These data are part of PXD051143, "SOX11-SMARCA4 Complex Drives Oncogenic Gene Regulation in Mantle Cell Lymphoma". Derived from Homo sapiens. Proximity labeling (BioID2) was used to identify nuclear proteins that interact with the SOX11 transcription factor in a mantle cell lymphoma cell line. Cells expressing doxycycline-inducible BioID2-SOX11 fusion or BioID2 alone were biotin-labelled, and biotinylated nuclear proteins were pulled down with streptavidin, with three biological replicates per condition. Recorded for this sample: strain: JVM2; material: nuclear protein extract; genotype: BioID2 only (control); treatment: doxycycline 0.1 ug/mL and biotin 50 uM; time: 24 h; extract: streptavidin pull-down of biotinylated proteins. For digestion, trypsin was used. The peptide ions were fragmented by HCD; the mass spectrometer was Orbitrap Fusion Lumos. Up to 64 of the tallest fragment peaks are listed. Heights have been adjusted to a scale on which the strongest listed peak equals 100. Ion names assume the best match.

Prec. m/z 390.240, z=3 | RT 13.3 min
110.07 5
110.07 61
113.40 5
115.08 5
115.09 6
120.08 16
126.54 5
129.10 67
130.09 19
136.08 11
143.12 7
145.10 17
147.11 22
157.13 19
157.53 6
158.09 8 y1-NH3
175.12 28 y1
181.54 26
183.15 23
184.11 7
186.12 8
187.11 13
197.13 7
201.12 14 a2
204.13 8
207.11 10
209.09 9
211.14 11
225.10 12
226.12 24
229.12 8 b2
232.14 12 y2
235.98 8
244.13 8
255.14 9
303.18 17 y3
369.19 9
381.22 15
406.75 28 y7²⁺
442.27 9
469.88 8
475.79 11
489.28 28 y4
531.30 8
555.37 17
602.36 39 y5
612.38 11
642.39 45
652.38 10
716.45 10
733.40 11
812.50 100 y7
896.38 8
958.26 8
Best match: IDKPILK(cm)AGR (confidence 0.75)
Precursor neutral mass: 1167.698 Da